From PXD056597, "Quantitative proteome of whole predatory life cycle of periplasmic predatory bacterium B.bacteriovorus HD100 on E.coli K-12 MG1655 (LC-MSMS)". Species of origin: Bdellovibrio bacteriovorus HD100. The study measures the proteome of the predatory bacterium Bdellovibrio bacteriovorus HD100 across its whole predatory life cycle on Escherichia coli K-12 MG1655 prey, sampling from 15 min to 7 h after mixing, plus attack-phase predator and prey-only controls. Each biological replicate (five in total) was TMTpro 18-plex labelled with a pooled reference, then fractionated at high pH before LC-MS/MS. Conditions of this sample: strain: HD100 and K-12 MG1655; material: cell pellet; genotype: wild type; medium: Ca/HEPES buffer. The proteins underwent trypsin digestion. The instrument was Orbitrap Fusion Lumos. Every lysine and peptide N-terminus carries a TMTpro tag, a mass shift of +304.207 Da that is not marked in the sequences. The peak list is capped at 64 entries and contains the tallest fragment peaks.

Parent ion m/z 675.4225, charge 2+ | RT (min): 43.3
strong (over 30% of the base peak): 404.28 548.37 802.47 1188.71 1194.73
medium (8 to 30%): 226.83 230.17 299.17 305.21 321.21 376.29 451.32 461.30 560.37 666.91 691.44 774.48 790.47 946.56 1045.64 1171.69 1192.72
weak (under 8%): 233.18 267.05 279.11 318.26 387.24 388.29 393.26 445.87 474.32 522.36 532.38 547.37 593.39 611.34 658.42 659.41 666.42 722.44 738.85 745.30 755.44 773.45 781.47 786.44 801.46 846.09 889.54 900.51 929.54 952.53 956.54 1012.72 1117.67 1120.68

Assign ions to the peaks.
451.32 [y1+ +K]; 548.37 [y2+ +P]; 790.47 [y4+ +NQ]; 889.54 [y5+ +V]; 946.56 [y6+ +G]; 404.28 [b1+ +V]; 461.30 [b2+ +G]; 560.37 [b3+ +V]; 802.47 [b5+ +NQ]; 658.42 [y3-H2O+]; 659.41 [y3-NH3+]; 773.45 [y4-NH3+]; 929.54 [y6-NH3+]; 376.29 [a1+]; 532.38 [a3+]; 774.48 [a5+]; 666.42 [prec-H2O++]; 666.91 [prec-NH3++]; 305.21 [cleaved tag]

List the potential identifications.
VGVNQPK
Confidence in the match: 0.99

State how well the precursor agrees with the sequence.
Theoretical m/z = 675.4235, thus error = -1.4 ppm.